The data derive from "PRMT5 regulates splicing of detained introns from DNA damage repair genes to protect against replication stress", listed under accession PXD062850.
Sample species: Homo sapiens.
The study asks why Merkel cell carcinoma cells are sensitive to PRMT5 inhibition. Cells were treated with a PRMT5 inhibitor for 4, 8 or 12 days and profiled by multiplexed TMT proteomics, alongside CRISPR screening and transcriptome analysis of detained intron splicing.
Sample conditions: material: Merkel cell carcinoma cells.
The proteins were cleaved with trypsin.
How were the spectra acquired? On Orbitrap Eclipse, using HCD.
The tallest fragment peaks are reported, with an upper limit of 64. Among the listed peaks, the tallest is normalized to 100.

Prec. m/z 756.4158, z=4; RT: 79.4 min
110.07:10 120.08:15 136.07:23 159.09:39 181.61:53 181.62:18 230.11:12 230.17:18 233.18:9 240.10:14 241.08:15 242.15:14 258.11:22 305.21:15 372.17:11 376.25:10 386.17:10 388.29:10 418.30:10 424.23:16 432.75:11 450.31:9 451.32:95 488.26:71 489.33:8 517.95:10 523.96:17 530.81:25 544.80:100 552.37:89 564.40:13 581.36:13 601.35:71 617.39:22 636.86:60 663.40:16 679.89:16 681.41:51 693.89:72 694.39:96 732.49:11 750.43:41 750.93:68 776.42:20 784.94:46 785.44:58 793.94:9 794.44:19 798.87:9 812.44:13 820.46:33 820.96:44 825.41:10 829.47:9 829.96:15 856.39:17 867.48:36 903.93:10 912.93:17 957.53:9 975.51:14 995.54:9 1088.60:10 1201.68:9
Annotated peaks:
110.07,imm H
136.07,imm Y
159.09,imm W
230.11,EQ-CO internal
240.10,EQ-H2O internal
242.15,QL internal
258.11,EQ internal
305.21,cleaved tag
386.17,QEQ internal
418.30,b(1)
424.23,b(4)^2
451.32,y(1)
488.26,b(5)^2
544.80,b(6)^2
552.37,y(2)
581.36,b(2)
601.35,b(7)^2
636.86,b(8)^2
663.40,y(3)-H2O
681.41,y(3)
693.89,b(9)^2
694.39,b(9)^2 iso1
750.43,b(10)^2
750.93,b(10)^2 iso1
784.94,b(11)-H2O^2
785.44,b(11)-H2O^2 iso1
793.94,b(11)^2
820.46,b(12)-H2O^2
820.96,b(12)-H2O^2 iso1
829.47,b(12)^2
829.96,b(12)^2 iso1
867.48,y(4)
975.51,b(5)
995.54,y(5)
1088.60,b(6)
1201.68,b(7)
Proposed sequence: (tmtpro)-LYHEQLLANLSAIQEQWETK(tmtpro)
Assignment confidence: firm
Modified residues: a TMTpro tag on the N-terminus and a TMTpro tag on K20; Chemical formula: C125[13C]14H218N30[15N]4O40; Explained intensity: 76%; Cleavages seen: 16 of 19; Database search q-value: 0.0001; Protein's organism: Homo sapiens; Neutral mass: 3021.634 Da; Order not fixed by the main ion series: H3-E4, I13-E15